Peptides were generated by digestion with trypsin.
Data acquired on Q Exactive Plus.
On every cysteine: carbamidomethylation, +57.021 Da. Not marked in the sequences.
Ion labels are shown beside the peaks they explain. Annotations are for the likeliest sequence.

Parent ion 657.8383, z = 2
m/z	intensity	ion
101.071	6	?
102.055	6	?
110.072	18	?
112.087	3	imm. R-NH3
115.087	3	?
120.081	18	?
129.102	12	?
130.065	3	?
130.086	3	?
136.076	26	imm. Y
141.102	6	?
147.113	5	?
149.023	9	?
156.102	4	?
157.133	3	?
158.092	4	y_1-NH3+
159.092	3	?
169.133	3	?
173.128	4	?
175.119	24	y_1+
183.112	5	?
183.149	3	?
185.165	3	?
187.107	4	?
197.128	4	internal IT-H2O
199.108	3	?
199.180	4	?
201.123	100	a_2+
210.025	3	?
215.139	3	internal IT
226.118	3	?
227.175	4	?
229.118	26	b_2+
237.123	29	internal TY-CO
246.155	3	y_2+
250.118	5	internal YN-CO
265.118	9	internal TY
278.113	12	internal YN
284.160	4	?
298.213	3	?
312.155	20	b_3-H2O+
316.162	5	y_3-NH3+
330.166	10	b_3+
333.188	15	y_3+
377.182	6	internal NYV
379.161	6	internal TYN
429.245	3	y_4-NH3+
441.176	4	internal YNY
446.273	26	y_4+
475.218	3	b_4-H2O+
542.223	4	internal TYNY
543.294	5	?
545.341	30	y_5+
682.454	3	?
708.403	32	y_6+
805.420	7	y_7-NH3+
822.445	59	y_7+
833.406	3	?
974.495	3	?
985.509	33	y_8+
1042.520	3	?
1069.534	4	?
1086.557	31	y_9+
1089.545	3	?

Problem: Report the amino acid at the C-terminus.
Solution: The residue is arginine (R).

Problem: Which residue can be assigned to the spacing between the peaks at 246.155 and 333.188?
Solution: Peak-to-peak difference 87.033; matches serine (S), residue mass 87.032.

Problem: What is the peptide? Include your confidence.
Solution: DITYNYVISAR
Probability: 0.99